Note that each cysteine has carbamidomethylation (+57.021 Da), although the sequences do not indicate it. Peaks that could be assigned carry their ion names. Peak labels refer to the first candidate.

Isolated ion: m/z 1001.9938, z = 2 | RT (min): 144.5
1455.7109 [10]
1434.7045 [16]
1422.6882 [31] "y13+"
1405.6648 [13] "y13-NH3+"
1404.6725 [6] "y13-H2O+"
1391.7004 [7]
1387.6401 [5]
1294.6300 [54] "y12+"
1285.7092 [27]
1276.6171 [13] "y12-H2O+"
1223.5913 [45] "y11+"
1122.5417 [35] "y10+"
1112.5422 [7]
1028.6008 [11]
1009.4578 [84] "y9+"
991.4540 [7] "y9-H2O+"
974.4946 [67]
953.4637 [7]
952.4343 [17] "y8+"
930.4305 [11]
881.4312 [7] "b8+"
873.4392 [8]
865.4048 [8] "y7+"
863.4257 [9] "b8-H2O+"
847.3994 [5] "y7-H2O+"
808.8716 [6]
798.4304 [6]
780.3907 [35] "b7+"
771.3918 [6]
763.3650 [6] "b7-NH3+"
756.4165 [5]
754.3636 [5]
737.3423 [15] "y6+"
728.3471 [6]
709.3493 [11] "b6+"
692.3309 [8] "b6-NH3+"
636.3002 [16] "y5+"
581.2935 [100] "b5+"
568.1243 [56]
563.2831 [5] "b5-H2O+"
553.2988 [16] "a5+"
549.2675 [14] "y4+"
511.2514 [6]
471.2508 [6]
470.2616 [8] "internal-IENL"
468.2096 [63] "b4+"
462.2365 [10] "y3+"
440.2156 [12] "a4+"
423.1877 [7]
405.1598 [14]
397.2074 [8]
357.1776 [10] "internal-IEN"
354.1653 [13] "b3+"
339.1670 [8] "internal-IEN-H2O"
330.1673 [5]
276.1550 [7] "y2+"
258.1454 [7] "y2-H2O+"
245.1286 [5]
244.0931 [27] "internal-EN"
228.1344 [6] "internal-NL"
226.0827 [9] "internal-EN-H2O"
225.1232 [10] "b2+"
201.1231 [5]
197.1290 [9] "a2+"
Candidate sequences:
1. [Gln->pyro-Glu]-QIENLQATLGSQTSSWEK (high, 99%)
PTMs: cyclisation to pyroglutamate on the N-terminus; Calculated monoisotopic mass: 2001.9643 Da; Bond coverage: 15 of 17; Protein: TATA element modulatory factor (TMF1, P82094); Taxon: Homo sapiens; Measured neutral mass: 2001.973 Da

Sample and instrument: Organism(s): Homo sapiens. The sample: run type: fraction series; material: cell lysate tryptic digest; method: 2D SCX-RP UHPLC-MS/MS, long gradients; fraction: SCX flow-through. The proteins had been digested by trypsin. For these spectra the fragmentation method was HCD.